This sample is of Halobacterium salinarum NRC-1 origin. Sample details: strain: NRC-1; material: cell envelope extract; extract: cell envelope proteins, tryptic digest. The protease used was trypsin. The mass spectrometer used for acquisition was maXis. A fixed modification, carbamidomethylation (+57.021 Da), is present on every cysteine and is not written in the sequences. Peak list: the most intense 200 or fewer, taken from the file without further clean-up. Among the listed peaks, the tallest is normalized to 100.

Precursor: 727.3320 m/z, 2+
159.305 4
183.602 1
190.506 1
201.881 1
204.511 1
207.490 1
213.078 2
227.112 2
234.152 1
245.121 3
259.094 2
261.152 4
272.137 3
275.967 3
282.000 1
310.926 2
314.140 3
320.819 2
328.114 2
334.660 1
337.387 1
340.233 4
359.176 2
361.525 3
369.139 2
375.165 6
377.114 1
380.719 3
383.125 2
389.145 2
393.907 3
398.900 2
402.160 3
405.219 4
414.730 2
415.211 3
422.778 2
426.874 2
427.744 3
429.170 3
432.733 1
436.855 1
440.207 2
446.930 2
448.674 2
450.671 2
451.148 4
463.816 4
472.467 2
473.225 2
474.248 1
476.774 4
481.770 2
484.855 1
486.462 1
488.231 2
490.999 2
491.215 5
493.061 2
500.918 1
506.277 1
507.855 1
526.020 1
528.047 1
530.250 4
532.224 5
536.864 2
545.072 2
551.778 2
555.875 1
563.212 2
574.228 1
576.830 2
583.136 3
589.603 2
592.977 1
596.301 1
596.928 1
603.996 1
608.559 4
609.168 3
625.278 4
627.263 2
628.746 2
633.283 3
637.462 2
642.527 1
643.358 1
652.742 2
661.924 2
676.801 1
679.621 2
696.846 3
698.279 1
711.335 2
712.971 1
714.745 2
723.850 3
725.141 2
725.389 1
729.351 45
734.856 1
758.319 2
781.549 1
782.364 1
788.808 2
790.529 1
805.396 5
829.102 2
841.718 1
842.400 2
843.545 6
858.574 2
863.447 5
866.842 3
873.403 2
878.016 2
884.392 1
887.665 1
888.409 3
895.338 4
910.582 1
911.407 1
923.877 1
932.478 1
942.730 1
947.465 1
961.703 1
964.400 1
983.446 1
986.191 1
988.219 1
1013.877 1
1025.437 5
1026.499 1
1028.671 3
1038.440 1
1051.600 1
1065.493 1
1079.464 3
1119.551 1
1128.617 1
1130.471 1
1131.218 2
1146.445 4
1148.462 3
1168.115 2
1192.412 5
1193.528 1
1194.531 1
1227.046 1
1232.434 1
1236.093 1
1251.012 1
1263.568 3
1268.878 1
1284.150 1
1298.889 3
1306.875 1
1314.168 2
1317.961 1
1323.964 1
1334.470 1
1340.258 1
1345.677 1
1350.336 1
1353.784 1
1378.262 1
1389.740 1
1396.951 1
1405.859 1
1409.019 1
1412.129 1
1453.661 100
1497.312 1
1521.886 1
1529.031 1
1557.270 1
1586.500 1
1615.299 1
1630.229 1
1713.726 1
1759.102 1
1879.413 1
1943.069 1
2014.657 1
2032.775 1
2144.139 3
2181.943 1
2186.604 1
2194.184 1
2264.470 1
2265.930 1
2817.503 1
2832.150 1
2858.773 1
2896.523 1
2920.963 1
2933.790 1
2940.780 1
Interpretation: KVM[+15.9949]EEAGYGPDNK (fairly confident, 90%)
Formula: C61H96N16O23S
Intensity explained: 4%
Backbone bonds with an ion: 4 of 12
Measured neutral mass: 1452.649 Da
Order not fixed by the main ion series: K1-E5, A6-Y8, P10-D11, N12-K13
Interpreted peaks:
261.152  y2
473.225  y4
491.215  b9 2+
530.250  y5
633.283  b5
964.400  b9-NH3